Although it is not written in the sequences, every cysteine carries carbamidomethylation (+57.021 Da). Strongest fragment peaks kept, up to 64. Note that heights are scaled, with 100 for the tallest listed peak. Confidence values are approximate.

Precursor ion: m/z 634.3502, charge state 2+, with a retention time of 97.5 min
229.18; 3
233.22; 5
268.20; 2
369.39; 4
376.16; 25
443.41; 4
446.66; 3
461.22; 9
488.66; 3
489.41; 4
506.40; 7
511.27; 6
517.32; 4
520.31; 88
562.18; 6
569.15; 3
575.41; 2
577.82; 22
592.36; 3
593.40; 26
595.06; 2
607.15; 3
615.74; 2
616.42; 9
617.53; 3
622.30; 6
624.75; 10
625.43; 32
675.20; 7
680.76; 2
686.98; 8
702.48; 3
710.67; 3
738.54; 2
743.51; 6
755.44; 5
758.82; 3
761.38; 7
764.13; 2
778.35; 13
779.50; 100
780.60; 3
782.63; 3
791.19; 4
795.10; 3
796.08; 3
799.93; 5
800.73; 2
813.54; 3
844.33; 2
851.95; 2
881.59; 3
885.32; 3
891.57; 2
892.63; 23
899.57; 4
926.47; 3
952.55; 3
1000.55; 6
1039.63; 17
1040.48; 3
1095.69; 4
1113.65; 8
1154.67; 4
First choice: IDFIWSHTLK[+8.0142] - 99%
Molecular formula: C55[13C]6H90N12[15N]2O15
Calculated mass: 1266.6852 Da
Mass error: +0.5 ppm
Intensity explained: 70%
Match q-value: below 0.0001
Measured neutral mass: 1266.686 Da
Interpreted peaks:
229.18,b2
268.20,y2
369.39,y3
376.16,b3
461.22,a4
506.40,y4
520.31,y8²⁺
575.41,y5-H2O
577.82,y9²⁺
593.40,y5
625.43,parent-H2O²⁺
761.38,y6-H2O
779.50,y6
780.60,y6 iso1
892.63,y7
899.57,b7
1000.55,b8
1039.63,y8
1040.48,y8 iso1
1095.69,b9-H2O
1113.65,b9
1154.67,y9

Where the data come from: Source species: Staphylococcus aureus subsp. aureus str. Newman. Proteins were cut into peptides with trypsin. Note that fragmentation was by CID. Low-resolution MS/MS; allow 0.5 m/z on fragment masses.